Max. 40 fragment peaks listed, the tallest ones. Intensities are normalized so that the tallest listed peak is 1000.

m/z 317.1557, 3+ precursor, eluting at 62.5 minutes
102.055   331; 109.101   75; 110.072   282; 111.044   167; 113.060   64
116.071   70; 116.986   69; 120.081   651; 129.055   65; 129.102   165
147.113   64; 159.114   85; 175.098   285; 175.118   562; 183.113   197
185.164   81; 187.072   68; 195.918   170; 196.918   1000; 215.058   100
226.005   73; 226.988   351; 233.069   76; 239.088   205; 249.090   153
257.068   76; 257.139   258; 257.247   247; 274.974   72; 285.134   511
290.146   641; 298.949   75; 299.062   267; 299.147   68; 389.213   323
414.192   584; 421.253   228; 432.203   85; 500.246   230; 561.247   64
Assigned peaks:
y1	175.118
y2	290.146
y3	389.213
b2	285.134
b3	432.203
b4	561.247
y4-H2O	500.246
b3-H2O	414.192
a2	257.139
E immonium	102.055
H immonium	110.072
F immonium	120.081
Putative peptide: HFFEVDR 95%
Modified residues: none; Elemental formula: C44H60N12O12; Calculated mass: 948.4454 Da; Error: -0.1 ppm; Backbone bonds with an ion: 5 of 6; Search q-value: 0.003; Precursor neutral mass: 948.445 Da; Order not shown by the fragments: H1-F2

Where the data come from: The peptides come from proteins digested with trypsin. Precursors were fragmented using HCD; instrument: Q Exactive HF.